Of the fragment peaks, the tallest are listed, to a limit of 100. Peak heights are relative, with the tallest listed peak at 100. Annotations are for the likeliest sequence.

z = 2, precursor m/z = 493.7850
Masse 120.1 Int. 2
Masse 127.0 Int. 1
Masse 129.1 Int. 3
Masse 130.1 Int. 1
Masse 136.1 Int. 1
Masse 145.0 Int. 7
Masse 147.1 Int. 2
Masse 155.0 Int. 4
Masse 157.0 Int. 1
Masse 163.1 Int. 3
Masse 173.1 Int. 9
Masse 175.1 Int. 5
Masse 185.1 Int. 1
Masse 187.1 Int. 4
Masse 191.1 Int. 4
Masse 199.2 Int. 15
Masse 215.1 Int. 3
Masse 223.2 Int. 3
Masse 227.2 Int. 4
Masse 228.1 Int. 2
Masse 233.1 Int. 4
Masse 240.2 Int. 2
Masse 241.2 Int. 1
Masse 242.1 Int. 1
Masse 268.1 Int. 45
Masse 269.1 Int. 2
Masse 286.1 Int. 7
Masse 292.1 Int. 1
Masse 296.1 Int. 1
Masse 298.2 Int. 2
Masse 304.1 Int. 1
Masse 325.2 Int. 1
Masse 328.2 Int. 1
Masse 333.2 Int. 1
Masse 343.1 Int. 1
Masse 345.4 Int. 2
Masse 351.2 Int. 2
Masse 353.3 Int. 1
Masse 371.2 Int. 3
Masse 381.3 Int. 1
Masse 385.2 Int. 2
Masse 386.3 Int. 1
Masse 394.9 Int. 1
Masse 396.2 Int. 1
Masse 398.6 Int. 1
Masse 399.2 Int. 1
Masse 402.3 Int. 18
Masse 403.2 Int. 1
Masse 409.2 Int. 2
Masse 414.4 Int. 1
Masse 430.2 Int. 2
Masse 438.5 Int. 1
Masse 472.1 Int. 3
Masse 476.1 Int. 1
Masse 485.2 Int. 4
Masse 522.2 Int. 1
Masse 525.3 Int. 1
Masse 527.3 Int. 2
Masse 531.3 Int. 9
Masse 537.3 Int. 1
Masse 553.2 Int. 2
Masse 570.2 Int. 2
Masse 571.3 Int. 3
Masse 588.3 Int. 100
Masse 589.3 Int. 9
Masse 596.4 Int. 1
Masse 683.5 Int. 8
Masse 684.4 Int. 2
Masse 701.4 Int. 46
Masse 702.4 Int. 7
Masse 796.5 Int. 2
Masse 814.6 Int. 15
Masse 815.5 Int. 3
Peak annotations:
y1: 175.1
y4: 402.3
y5: 531.3
y6: 588.3
y7: 701.4
y7^2: 351.2
y8: 814.6
b2: 173.1
b3: 286.1
y4-NH3: 385.2
y6-NH3: 571.3
y7-H2O: 683.5
y8-H2O: 796.5
b3-H2O: 268.1
a2: 145.0
a4: 371.2
y4 isotope: 403.2
y6 isotope: 589.3
y7 isotope: 702.4
y8 isotope: 815.5
What it could be:
1. ATLIGEGGLR [0.99]
Modified residues: none
Theoretical neutral mass: 985.5556 Da
Precursor mass error: -0.2 ppm
Share of listed intensity explained: 73%
Protein match: Alpha,alpha-trehalase TreF (treF, A0ABU5LSK0)
Protein positions: 410-419
Neutral mass: 985.555 Da
Residues the ladder does not order: A1-T2, G7-L9

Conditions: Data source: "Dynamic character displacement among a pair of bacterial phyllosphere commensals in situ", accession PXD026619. Organisms in this study: Rhizobium sp. Leaf68 and Sphingomonas sp. Leaf257. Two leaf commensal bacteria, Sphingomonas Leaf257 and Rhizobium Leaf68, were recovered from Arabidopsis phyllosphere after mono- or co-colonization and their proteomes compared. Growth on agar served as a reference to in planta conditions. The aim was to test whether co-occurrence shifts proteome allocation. The protease here was trypsin. The instrument in this experiment was Orbitrap Fusion; ions were fragmented by HCD. Fragment m/z values are accurate only to about 0.5.